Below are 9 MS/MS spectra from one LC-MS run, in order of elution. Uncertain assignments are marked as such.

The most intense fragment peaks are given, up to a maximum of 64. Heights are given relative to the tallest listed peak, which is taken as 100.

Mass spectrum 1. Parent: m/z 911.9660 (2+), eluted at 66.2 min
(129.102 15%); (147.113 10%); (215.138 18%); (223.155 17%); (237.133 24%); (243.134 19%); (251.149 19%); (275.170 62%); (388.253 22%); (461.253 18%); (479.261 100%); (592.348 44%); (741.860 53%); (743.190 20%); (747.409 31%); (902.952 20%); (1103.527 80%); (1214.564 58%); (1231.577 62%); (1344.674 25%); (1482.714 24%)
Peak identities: 129.102 (y(1)-H2O); 147.113 (y(1)); 215.138 (a(2)); 223.155 (HL-CO internal); 237.133 (VH internal); 243.134 (b(2)); 251.149 (HL internal); 275.170 (y(3)); 388.253 (y(4)); 461.253 (b(4)-H2O); 479.261 (b(4)); 592.348 (b(5)); 902.952 (precursor-H2O++); 1103.527 (y(11)); 1214.564 (y(12)-NH3); 1231.577 (y(12)); 1344.674 (y(13))
Sequences that fit:
#1 EIVHLQAGQC[Carbamidomethyl]GNQIGAK 0.60
#2 EIVHIQGGQC[Propionamide]GNQIGAK 0.15
#3 ELVHIQGGQC[Propionamide]GNQIGAK 0.15
Measured neutral mass: 1821.917 Da

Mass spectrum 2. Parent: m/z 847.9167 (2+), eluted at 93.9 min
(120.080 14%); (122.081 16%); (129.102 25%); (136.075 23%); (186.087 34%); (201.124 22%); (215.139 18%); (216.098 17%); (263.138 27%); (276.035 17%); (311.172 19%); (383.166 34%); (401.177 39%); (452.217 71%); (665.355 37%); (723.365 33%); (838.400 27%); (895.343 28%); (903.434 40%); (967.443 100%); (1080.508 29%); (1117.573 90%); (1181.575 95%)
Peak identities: no ion series assigned
Sequences that fit: unassigned
Measured neutral mass: 1693.819 Da

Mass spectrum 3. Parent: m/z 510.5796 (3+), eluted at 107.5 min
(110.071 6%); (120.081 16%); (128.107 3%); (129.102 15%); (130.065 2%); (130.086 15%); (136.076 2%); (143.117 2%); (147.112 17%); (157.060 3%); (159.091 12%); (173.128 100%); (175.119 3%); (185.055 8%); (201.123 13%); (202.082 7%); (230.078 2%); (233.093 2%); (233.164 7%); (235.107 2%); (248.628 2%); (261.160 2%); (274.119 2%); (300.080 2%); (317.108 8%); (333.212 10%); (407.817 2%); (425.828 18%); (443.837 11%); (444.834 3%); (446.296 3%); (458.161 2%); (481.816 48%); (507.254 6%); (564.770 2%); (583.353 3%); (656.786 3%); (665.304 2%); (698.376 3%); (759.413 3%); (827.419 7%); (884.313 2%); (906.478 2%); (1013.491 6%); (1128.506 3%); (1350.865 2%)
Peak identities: no ion series assigned
Sequences that fit: no confident match
Measured neutral mass: 1528.717 Da

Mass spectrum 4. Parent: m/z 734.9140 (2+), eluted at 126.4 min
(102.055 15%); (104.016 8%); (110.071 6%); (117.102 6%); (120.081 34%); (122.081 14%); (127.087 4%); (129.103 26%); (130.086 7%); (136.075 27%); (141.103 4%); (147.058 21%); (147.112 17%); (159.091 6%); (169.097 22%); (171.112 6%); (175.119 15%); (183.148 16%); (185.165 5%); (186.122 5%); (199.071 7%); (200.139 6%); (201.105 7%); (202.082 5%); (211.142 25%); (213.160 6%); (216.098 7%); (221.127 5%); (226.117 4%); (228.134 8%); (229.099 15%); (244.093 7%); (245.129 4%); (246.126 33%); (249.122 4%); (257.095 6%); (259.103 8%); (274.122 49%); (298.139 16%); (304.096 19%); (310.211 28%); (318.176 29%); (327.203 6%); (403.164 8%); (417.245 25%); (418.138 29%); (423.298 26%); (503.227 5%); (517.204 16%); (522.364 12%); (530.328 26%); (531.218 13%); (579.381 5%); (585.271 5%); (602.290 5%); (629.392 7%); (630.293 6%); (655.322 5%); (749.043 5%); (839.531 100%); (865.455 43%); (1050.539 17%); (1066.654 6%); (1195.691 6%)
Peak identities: 102.055 (immonium E); 129.103 (y(1)-H2O); 130.086 (y(1)-NH3); 147.112 (y(1)); 246.126 (a(2)); 274.122 (b(2)); 310.211 (PIV internal); 318.176 (y(3)); 403.164 (b(3)); 417.245 (y(4)); 418.138 (C[Propionamide]EN internal); 423.298 (IPIV internal); 517.204 (b(4)); 522.364 (PIVLV internal); 530.328 (y(5)); 531.218 (C[Propionamide]ENI internal); 579.381 (PIVLVG internal); 629.392 (y(6)); 630.293 (b(5)); 839.531 (y(8)); 1066.654 (y(10)); 1195.691 (y(11))
Sequences that fit:
#1 VC[Propionamide]ENIPIVLVGNK 0.70
#2 anything else 0.30
Measured neutral mass: 1467.813 Da

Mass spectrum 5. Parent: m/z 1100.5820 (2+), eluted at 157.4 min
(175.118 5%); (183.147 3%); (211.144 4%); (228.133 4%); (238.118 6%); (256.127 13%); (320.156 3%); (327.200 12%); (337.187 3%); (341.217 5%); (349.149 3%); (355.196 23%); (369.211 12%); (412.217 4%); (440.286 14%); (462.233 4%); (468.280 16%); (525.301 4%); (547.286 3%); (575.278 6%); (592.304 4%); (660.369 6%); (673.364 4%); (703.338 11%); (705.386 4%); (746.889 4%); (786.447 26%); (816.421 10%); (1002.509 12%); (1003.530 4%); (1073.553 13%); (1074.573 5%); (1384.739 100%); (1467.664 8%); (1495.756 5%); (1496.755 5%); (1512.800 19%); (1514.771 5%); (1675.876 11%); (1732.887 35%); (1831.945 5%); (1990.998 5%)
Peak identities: 175.118 (y(1)); 183.147 (a(2)); 211.144 (b(2)); 228.133 (AVG internal); 238.118 (PSA-H2O internal); 256.127 (PSA internal); 341.217 (a(4)); 349.149 (GYQ internal); 355.196 (PSAV internal); 369.211 (b(4)); 412.217 (PSAVG internal); 440.286 (a(5)); 468.280 (b(5)); 525.301 (b(6)); 575.278 (PSAVGY internal); 673.364 (y(6)); 786.447 (y(7)); 816.421 (b(8)); 1002.509 (y(9)); 1073.553 (y(10)); 1384.739 (y(13)); 1495.756 (y(14)-NH3); 1496.755 (y(14)-NH3 M+1); 1512.800 (y(14)); 1675.876 (y(15)); 1732.887 (y(16)); 1831.945 (y(17))
Sequences that fit:
#1 IPSAVGYQPTLATDLGGLQE[Methyl]R 0.80
#2 anything else 0.20
Measured neutral mass: 2199.149 Da

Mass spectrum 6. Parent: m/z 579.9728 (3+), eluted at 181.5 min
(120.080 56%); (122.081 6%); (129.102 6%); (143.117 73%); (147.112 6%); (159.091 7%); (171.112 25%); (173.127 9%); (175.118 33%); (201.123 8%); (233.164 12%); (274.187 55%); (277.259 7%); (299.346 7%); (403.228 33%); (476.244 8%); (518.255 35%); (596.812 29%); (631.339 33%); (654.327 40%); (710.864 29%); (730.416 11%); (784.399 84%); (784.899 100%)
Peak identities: 120.080 (immonium F); 143.117 (a(2)); 171.112 (b(2)); 173.127 (TV-CO internal); 175.118 (y(1)); 201.123 (TV internal); 274.187 (y(2)); 403.228 (y(3)); 518.255 (y(4)); 596.812 (y(10)++); 631.339 (y(5)); 654.327 (y(11)++); 710.864 (y(12)++); 730.416 (y(6)); 784.399 (y(13)++); 784.899 (y(13)++ M+1)
Sequences that fit:
#1 AVFLDLEPTVIDEVR plus a sodium ion in place of a proton (+21.982 Da), site not determined 0.90
Measured neutral mass: 1736.897 Da

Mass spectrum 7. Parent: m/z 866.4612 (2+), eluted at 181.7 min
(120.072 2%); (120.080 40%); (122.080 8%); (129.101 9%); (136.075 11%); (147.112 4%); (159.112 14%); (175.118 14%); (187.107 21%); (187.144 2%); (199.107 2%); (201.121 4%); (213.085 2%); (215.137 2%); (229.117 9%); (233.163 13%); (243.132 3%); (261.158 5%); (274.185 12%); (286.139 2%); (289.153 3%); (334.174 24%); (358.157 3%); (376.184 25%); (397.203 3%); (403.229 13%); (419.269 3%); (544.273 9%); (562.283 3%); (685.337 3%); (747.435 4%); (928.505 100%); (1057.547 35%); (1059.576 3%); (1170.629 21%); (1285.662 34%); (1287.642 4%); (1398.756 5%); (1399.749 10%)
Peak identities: no ion series assigned
Sequences that fit: none found
Measured neutral mass: 1730.908 Da

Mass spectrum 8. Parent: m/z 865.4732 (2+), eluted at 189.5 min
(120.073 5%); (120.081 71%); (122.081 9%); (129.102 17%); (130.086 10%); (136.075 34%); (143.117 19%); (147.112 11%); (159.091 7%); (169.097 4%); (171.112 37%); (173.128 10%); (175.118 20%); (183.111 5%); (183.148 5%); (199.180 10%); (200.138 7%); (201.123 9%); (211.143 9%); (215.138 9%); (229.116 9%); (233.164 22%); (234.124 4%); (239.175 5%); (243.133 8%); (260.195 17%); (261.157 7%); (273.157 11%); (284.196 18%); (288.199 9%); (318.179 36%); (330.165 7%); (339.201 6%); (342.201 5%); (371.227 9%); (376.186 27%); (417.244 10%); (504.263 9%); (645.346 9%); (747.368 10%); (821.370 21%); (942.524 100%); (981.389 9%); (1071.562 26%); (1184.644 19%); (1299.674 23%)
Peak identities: 120.081 (immonium F); 143.117 (a(2)); 171.112 (b(2)); 173.128 (TV-CO internal); 175.118 (y(1)); 183.111 (TV-H2O internal); 201.123 (TV internal); 215.138 (LE-CO internal); 229.116 (LD internal); 233.164 (FL-CO internal); 243.133 (LE internal); 261.157 (FL internal); 318.179 (b(3)); 342.201 (LDL internal); 376.186 (FLD internal); 417.244 (y(3)); 942.524 (y(8)); 1071.562 (y(9)); 1184.644 (y(10)); 1299.674 (y(11))
Sequences that fit:
#1 AVFLDLEPTVIDE[Methyl]VR 0.75
#2 anything else 0.25
Measured neutral mass: 1728.932 Da

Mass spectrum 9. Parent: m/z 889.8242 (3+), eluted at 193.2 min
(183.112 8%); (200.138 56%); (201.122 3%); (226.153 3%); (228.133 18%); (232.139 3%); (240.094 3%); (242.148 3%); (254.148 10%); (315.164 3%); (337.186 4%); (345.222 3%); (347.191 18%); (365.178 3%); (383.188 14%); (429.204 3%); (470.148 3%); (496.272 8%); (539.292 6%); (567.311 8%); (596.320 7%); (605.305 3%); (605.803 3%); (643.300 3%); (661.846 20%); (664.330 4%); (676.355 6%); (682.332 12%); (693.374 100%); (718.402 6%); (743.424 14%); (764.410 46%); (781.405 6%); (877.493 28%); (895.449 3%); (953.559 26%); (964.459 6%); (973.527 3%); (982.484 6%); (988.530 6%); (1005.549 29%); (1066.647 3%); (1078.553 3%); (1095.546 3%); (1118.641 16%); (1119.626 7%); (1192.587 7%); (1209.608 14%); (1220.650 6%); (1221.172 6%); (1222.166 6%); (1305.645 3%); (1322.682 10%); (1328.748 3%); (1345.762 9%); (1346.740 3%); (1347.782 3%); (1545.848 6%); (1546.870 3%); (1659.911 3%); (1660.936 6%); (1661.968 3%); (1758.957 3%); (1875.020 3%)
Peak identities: 183.112 (SL-H2O internal); 200.138 (a(2)); 201.122 (SL internal); 228.133 (b(2)); 232.139 (y(2)); 242.148 (LQ internal); 254.148 (PGV internal); 315.164 (NSL internal); 345.222 (y(3)); 347.191 (y(7)++); 365.178 (b(4)-NH3); 383.188 (PGVE internal); 429.204 (NSLN internal); 496.272 (PGVEL internal); 567.311 (PGVELA internal); 596.320 (y(6)); 676.355 (y(7)-NH3); 693.374 (y(7)); 764.410 (y(8)); 877.493 (y(9)); 988.530 (y(10)-NH3); 1005.549 (y(10)); 1118.641 (y(11)); 1192.587 (b(12)-NH3); 1209.608 (b(12)); 1220.650 (y(24)++); 1305.645 (b(13)-NH3); 1322.682 (b(13)); 1328.748 (y(13)-NH3); 1345.762 (y(13)); 1659.911 (y(16))
Sequences that fit:
#1 NIPGVELAN[Deamidated]VNSLNLLQLAPGGHLGR 0.60
#2 NIPGVELANVN[Deamidated]SLNLLQLAPGGHLGR 0.05
#3 anything else 0.35
Measured neutral mass: 2666.451 Da

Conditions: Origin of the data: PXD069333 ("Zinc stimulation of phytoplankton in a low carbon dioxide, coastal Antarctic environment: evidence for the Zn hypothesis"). The sample: organism: marine phytoplankton community (marine metagenome); material: seawater particulate biomass on GFF filter; setting: coastal Antarctic surface ocean, shipboard incubation; treatment: zinc. Digestion enzyme: trypsin. The experiment used Orbitrap Fusion as its mass spectrometer.